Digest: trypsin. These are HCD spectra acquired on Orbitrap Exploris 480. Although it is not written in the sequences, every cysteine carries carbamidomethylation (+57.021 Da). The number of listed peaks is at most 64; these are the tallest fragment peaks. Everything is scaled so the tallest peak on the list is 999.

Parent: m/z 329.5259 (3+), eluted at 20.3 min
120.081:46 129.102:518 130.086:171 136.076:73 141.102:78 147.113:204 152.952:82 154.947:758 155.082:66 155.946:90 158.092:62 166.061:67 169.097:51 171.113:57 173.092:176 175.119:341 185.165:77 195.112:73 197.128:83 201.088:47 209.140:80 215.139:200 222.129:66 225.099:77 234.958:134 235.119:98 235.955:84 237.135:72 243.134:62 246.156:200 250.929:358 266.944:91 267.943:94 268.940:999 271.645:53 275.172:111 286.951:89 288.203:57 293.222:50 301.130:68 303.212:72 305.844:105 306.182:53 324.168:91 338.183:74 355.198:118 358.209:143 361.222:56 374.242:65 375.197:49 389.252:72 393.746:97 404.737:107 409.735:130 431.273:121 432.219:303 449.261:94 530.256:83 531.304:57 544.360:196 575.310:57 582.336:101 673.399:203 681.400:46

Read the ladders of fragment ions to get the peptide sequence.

The precursor m/z of 329.5259 at charge 3+ translates to a neutral mass of 985.556 Da.

y series (read from the C-terminus; start 19.018, water plus a proton):
y1 175.119: +156.101 = R
y2 303.212: +128.093 = K
y3 431.273: +128.061 = Q
y4 544.360: +113.087 = L/I
y5 673.399: +129.039 = E
Whole peptide (MH+) minus the last y ion: 313.16 = an unread stretch

These singly charged ions give only part of the sequence: <gap 313.16>ELQKR. L stands for leucine or isoleucine, which have the same mass.

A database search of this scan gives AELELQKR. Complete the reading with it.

The gap of 313.16 is AEL, calculated 313.164.
Calculated mass 985.556 Da; observed 985.556 Da.

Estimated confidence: near certain, 99%
Peak identities: y1+ = 175.119, y2+ = 303.212, y3+ = 431.273, y4+ = 544.360, y5+ = 673.399, y6++ = 393.746, b2+ = 201.088, y1-NH3+ = 158.092, y7-H2O++ = 449.261, a2+ = 173.092